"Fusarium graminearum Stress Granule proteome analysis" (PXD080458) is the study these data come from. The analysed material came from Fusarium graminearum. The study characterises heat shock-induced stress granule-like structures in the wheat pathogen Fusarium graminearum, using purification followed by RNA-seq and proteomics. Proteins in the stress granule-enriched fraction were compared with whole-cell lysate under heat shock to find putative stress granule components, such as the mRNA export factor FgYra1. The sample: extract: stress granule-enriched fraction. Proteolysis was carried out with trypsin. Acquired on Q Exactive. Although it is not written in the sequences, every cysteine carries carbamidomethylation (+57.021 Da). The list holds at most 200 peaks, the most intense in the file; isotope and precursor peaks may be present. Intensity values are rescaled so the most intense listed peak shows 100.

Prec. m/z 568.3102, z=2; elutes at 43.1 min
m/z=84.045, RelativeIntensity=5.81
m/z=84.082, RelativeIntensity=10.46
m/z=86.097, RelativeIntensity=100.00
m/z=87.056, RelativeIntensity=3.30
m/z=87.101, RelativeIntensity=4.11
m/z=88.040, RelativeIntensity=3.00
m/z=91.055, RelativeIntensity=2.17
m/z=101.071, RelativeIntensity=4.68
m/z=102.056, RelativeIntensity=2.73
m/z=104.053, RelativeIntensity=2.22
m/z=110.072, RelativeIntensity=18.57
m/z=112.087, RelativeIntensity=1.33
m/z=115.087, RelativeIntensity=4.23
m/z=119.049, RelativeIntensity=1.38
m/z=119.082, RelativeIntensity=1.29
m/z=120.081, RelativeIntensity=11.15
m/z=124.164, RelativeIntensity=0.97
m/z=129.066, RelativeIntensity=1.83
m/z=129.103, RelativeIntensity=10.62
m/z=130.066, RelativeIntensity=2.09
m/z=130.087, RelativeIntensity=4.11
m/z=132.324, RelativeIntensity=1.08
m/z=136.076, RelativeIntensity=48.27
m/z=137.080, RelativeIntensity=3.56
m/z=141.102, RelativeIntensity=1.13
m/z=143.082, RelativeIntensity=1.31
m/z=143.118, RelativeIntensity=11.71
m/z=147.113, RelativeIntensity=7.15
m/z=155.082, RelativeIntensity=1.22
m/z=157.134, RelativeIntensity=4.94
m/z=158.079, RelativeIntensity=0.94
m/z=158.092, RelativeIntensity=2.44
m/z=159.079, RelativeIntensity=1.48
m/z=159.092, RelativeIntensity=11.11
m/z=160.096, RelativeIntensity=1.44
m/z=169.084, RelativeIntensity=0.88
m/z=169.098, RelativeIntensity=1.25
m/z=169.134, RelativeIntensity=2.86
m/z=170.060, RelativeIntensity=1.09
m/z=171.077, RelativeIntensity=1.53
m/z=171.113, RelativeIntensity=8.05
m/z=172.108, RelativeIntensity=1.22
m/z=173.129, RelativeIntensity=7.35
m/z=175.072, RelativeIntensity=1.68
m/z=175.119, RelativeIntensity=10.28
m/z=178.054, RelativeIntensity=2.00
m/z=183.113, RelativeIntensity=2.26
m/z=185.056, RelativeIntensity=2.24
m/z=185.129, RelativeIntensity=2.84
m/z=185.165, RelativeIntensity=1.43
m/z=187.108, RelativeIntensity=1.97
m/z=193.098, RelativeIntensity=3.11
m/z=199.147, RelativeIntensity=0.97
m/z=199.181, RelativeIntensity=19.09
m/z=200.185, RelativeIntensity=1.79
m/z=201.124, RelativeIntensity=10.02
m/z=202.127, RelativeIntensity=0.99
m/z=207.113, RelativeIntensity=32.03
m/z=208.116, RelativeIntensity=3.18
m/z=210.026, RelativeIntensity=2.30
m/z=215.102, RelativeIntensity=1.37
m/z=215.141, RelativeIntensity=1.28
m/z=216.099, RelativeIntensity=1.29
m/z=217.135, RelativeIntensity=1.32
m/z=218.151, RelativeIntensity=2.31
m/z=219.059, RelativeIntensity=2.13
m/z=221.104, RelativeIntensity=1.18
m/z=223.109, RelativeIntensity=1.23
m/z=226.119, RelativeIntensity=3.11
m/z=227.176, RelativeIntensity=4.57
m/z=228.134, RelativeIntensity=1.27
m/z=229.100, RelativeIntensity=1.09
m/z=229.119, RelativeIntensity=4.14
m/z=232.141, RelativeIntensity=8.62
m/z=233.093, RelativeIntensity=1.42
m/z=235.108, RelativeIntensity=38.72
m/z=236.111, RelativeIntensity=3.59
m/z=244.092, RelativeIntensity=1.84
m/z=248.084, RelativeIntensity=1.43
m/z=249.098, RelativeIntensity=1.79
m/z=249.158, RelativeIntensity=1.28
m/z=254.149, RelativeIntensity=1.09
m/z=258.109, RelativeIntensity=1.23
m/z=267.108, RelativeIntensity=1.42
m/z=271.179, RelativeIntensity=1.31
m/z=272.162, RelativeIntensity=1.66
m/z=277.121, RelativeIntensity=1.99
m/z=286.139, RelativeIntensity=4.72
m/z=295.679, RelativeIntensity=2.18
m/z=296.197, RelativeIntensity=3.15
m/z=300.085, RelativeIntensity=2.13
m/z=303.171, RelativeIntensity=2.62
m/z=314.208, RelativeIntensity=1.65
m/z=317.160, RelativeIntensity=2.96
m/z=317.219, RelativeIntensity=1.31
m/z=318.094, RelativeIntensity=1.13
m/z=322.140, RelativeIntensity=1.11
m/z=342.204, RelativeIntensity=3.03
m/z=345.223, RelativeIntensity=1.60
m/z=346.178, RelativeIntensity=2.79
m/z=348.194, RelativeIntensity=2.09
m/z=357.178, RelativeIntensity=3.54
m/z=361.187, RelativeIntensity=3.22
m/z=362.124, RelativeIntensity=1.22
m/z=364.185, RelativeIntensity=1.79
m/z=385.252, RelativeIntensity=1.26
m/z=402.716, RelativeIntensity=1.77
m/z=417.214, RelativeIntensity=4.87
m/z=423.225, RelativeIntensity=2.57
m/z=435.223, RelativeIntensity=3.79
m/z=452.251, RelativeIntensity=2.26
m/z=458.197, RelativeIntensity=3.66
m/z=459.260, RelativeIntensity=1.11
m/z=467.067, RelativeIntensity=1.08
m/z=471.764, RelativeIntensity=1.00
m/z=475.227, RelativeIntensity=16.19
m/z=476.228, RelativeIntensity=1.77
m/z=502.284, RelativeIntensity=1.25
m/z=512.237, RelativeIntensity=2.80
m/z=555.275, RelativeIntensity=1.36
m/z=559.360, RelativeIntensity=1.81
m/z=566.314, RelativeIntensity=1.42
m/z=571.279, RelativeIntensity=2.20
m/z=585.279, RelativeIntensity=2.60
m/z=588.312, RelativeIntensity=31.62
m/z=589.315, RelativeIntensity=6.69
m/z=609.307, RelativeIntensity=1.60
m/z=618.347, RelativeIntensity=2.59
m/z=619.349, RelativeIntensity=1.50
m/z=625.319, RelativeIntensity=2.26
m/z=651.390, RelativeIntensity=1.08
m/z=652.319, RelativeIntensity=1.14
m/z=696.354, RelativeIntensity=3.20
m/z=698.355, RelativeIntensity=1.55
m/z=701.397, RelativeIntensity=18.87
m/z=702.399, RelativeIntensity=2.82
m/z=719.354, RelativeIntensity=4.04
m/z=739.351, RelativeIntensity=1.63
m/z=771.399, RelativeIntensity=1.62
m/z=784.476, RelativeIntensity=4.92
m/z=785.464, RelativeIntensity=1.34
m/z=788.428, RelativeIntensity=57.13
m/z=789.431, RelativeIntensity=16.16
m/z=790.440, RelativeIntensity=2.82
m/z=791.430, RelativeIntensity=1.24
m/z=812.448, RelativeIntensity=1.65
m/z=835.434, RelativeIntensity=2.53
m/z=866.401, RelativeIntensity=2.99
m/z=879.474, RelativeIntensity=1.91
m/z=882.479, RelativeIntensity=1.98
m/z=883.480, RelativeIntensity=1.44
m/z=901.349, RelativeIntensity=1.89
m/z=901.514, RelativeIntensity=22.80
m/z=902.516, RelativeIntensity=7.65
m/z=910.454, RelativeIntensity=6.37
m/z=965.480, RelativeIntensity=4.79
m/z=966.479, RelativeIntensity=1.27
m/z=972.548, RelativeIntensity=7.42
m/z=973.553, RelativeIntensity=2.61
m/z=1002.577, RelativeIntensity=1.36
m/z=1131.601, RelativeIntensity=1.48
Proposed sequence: YAISILNEGR 99%
Mods: none
Monoisotopic mass: 1134.6033 Da
Precursor mass error: +2.2 ppm
Intensity explained: 66%
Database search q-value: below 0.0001
Organism: Gibberella zeae
Interpreted peaks:
84.045,imm E-H2O
86.097,imm L/I
87.056,imm N
87.101,imm L/I isotope
102.056,imm E
112.087,imm R-NH3
136.076,imm Y
137.080,imm Y isotope
157.134,internal AI-CO
158.092,y1-NH3
173.129,internal IS-CO
175.119,y1
183.113,internal IS-H2O
185.129,internal AI
199.181,internal IL-CO
200.185,internal IL-CO isotope
201.124,internal IS
202.127,internal IS isotope
207.113,a2
208.116,a2 isotope
216.099,internal NE-CO
227.176,internal IL
228.134,internal LN
232.141,y2
235.108,b2
236.111,b2 isotope
244.092,internal NE
254.149,internal AIS-H2O
272.162,internal AIS
296.197,internal ISI-H2O
314.208,internal ISI
348.194,b3
357.178,internal LNE
361.187,y3
417.214,b4-H2O
435.223,b4
458.197,y4-NH3
475.227,y4
476.228,y4 isotope
571.279,y5-NH3
588.312,y5
589.315,y5 isotope
701.397,y6
702.399,y6 isotope
771.399,y7-NH3
788.428,y7
789.431,y7 isotope
790.440,y7 2nd isotope
901.514,y8
902.516,y8 isotope
972.548,y9
973.553,y9 isotope